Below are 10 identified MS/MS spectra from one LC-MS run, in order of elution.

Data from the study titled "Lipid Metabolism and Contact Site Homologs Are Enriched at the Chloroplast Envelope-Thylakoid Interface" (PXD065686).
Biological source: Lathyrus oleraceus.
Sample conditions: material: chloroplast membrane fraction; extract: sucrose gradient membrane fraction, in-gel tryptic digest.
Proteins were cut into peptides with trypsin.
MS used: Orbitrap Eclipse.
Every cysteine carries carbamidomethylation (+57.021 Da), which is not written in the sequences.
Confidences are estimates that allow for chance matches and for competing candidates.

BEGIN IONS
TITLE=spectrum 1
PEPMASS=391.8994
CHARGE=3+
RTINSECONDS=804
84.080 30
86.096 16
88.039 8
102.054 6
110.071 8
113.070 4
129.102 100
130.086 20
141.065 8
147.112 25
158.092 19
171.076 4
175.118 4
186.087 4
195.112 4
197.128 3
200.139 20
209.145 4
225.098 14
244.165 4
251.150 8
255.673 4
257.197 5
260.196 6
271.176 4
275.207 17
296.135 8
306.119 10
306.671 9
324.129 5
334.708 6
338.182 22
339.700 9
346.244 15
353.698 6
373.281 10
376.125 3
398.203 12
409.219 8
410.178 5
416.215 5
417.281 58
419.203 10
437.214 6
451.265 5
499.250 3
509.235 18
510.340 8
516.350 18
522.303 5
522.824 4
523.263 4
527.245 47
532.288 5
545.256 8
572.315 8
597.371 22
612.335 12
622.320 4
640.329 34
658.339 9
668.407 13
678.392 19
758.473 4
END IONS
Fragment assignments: y(1)+ = 147.112, y(2)+ = 275.207, y(3)+ = 346.244, y(4)+ = 417.281, y(4)++ = 209.145, y(5)+ = 516.350, y(7)+ = 758.473, y(10)++ = 522.824, b(4)+ = 416.215, b(5)+ = 545.256, b(6)+ = 658.339, y(1)-H2O+ = 129.102, y(1)-NH3+ = 130.086, y(2)-H2O+ = 257.197, b(4)-H2O+ = 398.203, b(5)-H2O+ = 527.245, b(6)-H2O+ = 640.329, a(1)+ = 102.054, int AAK = 271.176, imm(K-NH3) = 84.080, imm(L/I) = 86.096
Proposed peptides:
1. ESAKEIVAAKK [99%]
Likely interfering peptide: NASHLLK/2 at m/z 391.73, with b(2)+ = 186.087, y(2)+ = 260.196, y(3)+ = 373.281, b(4)+ = 410.178, y(4)+ = 510.340, b(5)+ = 523.263, y(5)+ = 597.371, y(6)+ = 668.407

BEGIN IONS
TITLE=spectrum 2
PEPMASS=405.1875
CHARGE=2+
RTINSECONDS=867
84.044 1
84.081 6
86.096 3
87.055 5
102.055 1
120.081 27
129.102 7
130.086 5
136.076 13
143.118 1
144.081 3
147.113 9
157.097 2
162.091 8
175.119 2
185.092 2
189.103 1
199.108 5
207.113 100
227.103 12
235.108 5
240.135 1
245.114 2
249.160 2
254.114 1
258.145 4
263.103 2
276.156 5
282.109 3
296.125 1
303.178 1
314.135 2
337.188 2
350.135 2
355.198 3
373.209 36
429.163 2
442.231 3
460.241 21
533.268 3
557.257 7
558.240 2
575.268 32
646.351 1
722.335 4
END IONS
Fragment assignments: y(1)+ = 147.113, y(2)+ = 276.156, y(3)+ = 373.209, y(4)+ = 460.241, y(5)+ = 575.268, y(6)+ = 722.335, b(2)+ = 235.108, b(3)+ = 350.135, y(1)-H2O+ = 129.102, y(1)-NH3+ = 130.086, y(2)-H2O+ = 258.145, y(3)-H2O+ = 355.198, y(4)-H2O+ = 442.231, y(5)-H2O+ = 557.257, y(5)-NH3+ = 558.240, a(2)+ = 207.113, int SP-CO = 157.097, int SP = 185.092, int PE-CO = 199.108, int PE = 227.103, int FD = 263.103, int SPE-H2O = 296.125, int SPE = 314.135, int DSPE = 429.163, imm(E-H2O) = 84.044, imm(K-NH3) = 84.081, imm(E) = 102.055, imm(F) = 120.081
Proposed peptides:
1. SFDSPEK [99%]

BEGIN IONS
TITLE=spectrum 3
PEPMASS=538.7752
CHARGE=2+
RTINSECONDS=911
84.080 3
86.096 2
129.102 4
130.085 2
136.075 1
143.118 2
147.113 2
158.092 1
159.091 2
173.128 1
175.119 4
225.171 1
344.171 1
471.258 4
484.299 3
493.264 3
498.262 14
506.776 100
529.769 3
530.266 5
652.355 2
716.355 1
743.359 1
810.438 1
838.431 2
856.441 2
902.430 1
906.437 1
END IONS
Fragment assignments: y(1)+ = 175.119, b(6)+ = 716.355, b(7)+ = 902.430, y(1)-NH3+ = 158.092, y(2)-NH3+ = 344.171, y(6)-CH4SO+ = 743.359, y(7)-CH4SO+ = 856.441, b(6)-CH4SO+ = 652.355, b(7)-CH4SO+ = 838.431, p-CH4SO++ = 506.776, p-H2O++ = 529.769, p-NH3++ = 530.266, imm(L/I) = 86.096, imm(W) = 159.091
Proposed peptides:
1. RIQNM[+15.9949]GWR [90%]

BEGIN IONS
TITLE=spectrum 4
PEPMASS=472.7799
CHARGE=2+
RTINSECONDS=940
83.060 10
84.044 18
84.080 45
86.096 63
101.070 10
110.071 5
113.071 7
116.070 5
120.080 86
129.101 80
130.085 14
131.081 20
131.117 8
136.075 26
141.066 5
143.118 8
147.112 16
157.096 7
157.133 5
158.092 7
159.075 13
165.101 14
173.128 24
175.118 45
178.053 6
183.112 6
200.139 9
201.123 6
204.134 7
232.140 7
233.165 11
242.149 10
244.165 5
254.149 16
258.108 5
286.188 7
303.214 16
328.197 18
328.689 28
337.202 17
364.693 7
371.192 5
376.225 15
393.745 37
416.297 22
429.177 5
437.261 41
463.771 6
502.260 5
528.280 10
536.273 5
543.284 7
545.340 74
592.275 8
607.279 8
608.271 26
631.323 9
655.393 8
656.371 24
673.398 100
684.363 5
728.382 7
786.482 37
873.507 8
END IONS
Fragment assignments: y(1)+ = 175.118, y(2)+ = 303.214, y(3)+ = 416.297, y(4)+ = 545.340, y(5)+ = 673.398, y(5)++ = 337.202, y(6)+ = 786.482, y(6)++ = 393.745, y(7)+ = 873.507, y(7)++ = 437.261, b(2)+ = 159.075, y(1)-NH3+ = 158.092, y(2)-NH3+ = 286.188, y(5)-H2O+ = 655.393, y(5)-NH3+ = 656.371, y(5)-H2O++ = 328.197, y(5)-NH3++ = 328.689, b(2)-H2O+ = 141.066, b(3)-H2O+ = 254.149, a(2)+ = 131.081, a(3)+ = 244.165, p-H2O++ = 463.771, int SL-CO = 173.128, int SL-H2O = 183.112, int SL = 201.123, int LQ = 242.149, int QE = 258.108, int LQE = 371.192, imm(E-H2O) = 84.044, imm(K-NH3) = 84.080, imm(L/I) = 86.096, imm(Q) = 101.070
Proposed peptides:
1. ASLQEIKR [99%]

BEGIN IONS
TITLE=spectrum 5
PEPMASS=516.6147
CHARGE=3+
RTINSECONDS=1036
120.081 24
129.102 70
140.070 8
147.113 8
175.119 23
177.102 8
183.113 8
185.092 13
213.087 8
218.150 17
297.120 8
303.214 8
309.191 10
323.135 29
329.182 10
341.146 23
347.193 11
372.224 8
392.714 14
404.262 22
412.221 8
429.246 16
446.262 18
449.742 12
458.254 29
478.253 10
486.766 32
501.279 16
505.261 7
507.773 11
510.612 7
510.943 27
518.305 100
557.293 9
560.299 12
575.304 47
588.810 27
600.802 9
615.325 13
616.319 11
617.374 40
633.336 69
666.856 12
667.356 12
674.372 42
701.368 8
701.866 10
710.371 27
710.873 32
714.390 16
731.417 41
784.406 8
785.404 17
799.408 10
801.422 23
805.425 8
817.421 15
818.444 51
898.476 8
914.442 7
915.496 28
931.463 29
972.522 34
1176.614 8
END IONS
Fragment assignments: y(1)+ = 175.119, y(2)+ = 303.214, y(3)+ = 404.262, y(4)+ = 518.305, y(5)+ = 617.374, y(5)++ = 309.191, y(6)+ = 731.417, y(7)+ = 818.444, y(8)+ = 915.496, y(8)++ = 458.254, y(9)+ = 972.522, y(9)++ = 486.766, y(10)++ = 560.299, y(11)+ = 1176.614, y(11)++ = 588.810, y(13)++ = 666.856, y(14)++ = 710.371, b(4)+ = 372.224, b(5)+ = 429.246, b(7)+ = 633.336, b(9)+ = 817.421, b(10)+ = 931.463, y(4)-NH3+ = 501.279, y(6)-NH3+ = 714.390, y(7)-NH3+ = 801.422, y(8)-NH3+ = 898.476, y(8)-NH3++ = 449.742, y(9)-NH3++ = 478.253, y(14)-H2O++ = 701.368, b(5)-NH3+ = 412.221, b(7)-H2O+ = 615.325, b(9)-H2O+ = 799.408, b(10)-NH3+ = 914.442, p-H2O+++ = 510.612, p-NH3+++ = 510.943, int PS = 185.092, imm(F) = 120.081, y(13)++ isotope = 667.356, y(14)-H2O++ isotope = 701.866, y(14)++ isotope = 710.873
Proposed peptides:
1. KSGVGFGPSNVNTKR [99%]
Likely interfering peptide: ETQVEVEAK/2 at m/z 516.76, with y(1)+ = 147.113, y(2)+ = 218.150, y(3)+ = 347.193, y(4)+ = 446.262, y(5)+ = 575.304, y(6)+ = 674.372

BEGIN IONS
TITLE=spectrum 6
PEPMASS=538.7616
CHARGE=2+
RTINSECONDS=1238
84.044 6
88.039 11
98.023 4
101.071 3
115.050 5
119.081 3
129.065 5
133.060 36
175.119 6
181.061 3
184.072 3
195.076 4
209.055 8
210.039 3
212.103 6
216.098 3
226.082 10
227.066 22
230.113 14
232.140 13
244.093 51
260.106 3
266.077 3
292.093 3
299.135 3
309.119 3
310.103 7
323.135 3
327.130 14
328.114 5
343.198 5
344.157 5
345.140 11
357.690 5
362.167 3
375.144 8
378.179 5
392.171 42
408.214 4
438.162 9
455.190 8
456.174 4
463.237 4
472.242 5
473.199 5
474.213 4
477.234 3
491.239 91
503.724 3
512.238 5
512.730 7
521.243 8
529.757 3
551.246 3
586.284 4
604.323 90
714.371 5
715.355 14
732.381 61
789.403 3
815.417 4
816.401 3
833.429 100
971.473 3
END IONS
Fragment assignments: y(1)+ = 175.119, y(2)+ = 232.140, y(3)+ = 392.171, y(4)+ = 491.239, y(5)+ = 604.323, y(6)+ = 732.381, y(7)+ = 833.429, b(2)+ = 244.093, b(3)+ = 345.140, b(4)+ = 473.199, b(5)+ = 586.284, y(3)-NH3+ = 375.144, y(4)-NH3+ = 474.213, y(6)-NH3+ = 715.355, y(7)-H2O+ = 815.417, y(7)-NH3+ = 816.401, y(7)-H2O++ = 408.214, y(8)-H2O++ = 472.242, b(2)-H2O+ = 226.082, b(2)-NH3+ = 227.066, b(3)-H2O+ = 327.130, b(3)-NH3+ = 328.114, b(4)-H2O+ = 455.190, b(4)-NH3+ = 456.174, a(1)+ = 88.039, a(2)+ = 216.098, p-H2O++ = 529.757, int QT-H2O = 212.103, int QT = 230.113, int VC = 260.106, int TQI = 343.198, imm(Q-NH3) = 84.044, imm(Q) = 101.071
Proposed peptides:
1. DQTQIVCGR [99%]

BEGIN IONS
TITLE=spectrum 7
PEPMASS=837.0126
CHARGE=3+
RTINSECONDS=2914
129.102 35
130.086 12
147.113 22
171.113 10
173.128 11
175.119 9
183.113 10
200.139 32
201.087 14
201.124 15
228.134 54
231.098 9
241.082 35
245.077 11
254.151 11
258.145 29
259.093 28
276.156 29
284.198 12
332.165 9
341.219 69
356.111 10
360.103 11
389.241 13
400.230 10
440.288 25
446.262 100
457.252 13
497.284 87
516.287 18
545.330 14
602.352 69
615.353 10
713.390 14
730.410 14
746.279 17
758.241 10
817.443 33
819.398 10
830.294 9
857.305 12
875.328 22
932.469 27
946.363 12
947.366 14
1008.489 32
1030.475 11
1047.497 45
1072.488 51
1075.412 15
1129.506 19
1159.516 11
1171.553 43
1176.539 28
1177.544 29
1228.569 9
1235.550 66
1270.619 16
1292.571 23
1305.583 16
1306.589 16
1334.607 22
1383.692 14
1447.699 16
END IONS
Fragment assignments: y(1)+ = 147.113, y(2)+ = 276.156, y(3)+ = 389.241, y(4)+ = 446.262, y(5)+ = 545.330, y(6)+ = 602.352, y(7)+ = 730.410, y(8)+ = 817.443, y(9)+ = 932.469, y(10)+ = 1047.497, y(11)+ = 1176.539, y(12)+ = 1305.583, b(2)+ = 201.124, b(7)+ = 746.279, b(8)+ = 875.328, b(9)+ = 946.363, b(10)+ = 1075.412, y(1)-H2O+ = 129.102, y(1)-NH3+ = 130.086, y(2)-H2O+ = 258.145, y(7)-NH3+ = 713.390, y(10)-NH3+ = 1030.475, y(11)-NH3+ = 1159.516, b(2)-H2O+ = 183.113, b(3)-H2O+ = 254.151, a(2)+ = 173.128, int GL = 171.113, int EA = 201.087, int EE-CO = 231.098, int EE-H2O = 241.082, int DE = 245.077, int EE = 259.093, int DDE = 360.103, b(9)+ isotope = 947.366, y(11)+ isotope = 1177.544, y(12)+ isotope = 1306.589
Proposed peptides:
1. VTADDEDEAEEEEDDSQGVGLEK [99%]

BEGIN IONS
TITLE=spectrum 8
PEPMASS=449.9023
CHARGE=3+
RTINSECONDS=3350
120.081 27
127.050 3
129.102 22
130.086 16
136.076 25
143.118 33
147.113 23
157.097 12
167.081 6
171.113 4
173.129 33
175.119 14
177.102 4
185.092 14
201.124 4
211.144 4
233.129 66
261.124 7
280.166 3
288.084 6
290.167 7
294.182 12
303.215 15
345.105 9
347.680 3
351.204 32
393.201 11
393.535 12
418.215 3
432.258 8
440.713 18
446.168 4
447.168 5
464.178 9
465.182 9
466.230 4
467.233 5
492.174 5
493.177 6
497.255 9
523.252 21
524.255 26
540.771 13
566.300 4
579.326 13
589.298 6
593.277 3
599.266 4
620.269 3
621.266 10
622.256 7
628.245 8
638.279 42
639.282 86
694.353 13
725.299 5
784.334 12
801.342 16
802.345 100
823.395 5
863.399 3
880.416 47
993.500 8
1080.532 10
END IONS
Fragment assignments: y(1)+ = 175.119, y(2)+ = 303.215, y(3)+ = 432.258, y(4)+ = 579.326, y(4)++ = 290.167, y(5)+ = 694.353, y(5)++ = 347.680, y(6)+ = 823.395, y(7)+ = 880.416, y(7)++ = 440.713, y(8)+ = 993.500, y(8)++ = 497.255, y(9)+ = 1080.532, y(9)++ = 540.771, y(10)++ = 589.298, y(10)+++ = 393.201, b(2)+ = 171.113, a(2)+ = 143.118, int PSIGED = 599.266, imm(F) = 120.081, y(10)+++ isotope = 393.535
Proposed peptides:
1. GLPSIGEDFEKR [99%]

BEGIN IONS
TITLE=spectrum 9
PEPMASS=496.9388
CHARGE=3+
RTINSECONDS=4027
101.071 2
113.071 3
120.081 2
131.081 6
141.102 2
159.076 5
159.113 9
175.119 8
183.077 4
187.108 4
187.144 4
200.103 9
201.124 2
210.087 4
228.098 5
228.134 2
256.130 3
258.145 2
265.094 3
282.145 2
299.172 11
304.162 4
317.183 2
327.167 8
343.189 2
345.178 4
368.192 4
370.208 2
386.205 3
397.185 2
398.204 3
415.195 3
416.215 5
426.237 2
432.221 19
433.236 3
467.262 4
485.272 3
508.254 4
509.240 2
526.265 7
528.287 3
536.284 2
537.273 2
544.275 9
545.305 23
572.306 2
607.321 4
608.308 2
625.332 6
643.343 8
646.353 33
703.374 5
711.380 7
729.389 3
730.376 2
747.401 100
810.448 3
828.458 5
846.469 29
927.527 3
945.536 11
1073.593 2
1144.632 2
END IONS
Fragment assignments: y(1)+ = 175.119, y(2)+ = 304.162, y(3)+ = 432.221, y(4)+ = 545.305, y(5)+ = 646.353, y(6)+ = 747.401, y(7)+ = 846.469, y(8)+ = 945.536, y(9)+ = 1073.593, y(10)+ = 1144.632, b(2)+ = 159.076, b(4)+ = 345.178, b(5)+ = 416.215, b(6)+ = 544.275, b(7)+ = 643.343, y(3)-NH3+ = 415.195, y(6)-H2O+ = 729.389, y(6)-NH3+ = 730.376, y(7)-H2O+ = 828.458, y(8)-H2O+ = 927.527, b(3)-H2O+ = 228.098, b(4)-H2O+ = 327.167, b(5)-H2O+ = 398.204, b(6)-H2O+ = 526.265, b(7)-H2O+ = 625.332, a(2)+ = 131.081, a(4)+ = 317.183, int SV-CO = 159.113, int SV = 187.108, int AQ = 200.103, int VT = 201.124, int QV = 228.134, int SVA = 258.145, int VAQ = 299.172, int SVAQ = 386.205, imm(Q) = 101.071
Proposed peptides:
1. ASSVAQVVTTLQER [99%]

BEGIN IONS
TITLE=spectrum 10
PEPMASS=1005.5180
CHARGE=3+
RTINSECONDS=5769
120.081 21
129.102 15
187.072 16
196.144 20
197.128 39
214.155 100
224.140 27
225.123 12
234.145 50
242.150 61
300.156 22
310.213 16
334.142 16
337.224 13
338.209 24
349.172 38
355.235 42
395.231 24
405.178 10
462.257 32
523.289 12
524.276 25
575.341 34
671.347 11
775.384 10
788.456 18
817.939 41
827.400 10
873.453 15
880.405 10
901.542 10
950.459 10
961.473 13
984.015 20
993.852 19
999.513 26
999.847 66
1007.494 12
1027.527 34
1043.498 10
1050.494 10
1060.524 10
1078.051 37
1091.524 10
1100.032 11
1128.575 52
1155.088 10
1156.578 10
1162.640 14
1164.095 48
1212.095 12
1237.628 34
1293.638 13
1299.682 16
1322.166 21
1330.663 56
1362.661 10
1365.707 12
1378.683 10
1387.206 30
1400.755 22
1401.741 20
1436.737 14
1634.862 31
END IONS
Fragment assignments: y(2)+ = 234.145, y(3)+ = 349.172, y(4)+ = 462.257, y(5)+ = 575.341, y(7)+ = 788.456, y(8)+ = 901.542, y(10)+ = 1162.640, y(12)+ = 1400.755, y(14)+ = 1634.862, y(14)++ = 817.939, y(17)++ = 984.015, y(18)++ = 1027.527, y(19)++ = 1078.051, y(20)++ = 1128.575, y(21)++ = 1164.095, y(22)++ = 1237.628, y(24)++ = 1330.663, y(25)++ = 1387.206, b(2)+ = 242.150, b(3)+ = 355.235, y(1)-H2O+ = 129.102, y(15)-NH3++ = 873.453, y(21)-H2O++ = 1155.088, y(23)-NH3++ = 1293.638, y(25)-NH3++ = 1378.683, b(2)-H2O+ = 224.140, b(2)-NH3+ = 225.123, b(3)-H2O+ = 337.224, b(3)-NH3+ = 338.209, b(4)-NH3+ = 395.231, b(5)-H2O+ = 523.289, b(5)-NH3+ = 524.276, b(6)-NH3+ = 671.347, b(13)-H2O+ = 1362.661, b(22)-NH3++ = 1212.095, a(2)+ = 214.155, p-H2O+++ = 999.513, p-NH3+++ = 999.847, int GE = 187.072, int IGE = 300.156, int GEF = 334.142, int GEFA = 405.178, imm(F) = 120.081
Proposed peptides:
1. QLIGEFATTSGFQPHTHNFLNVLIDSK [99%]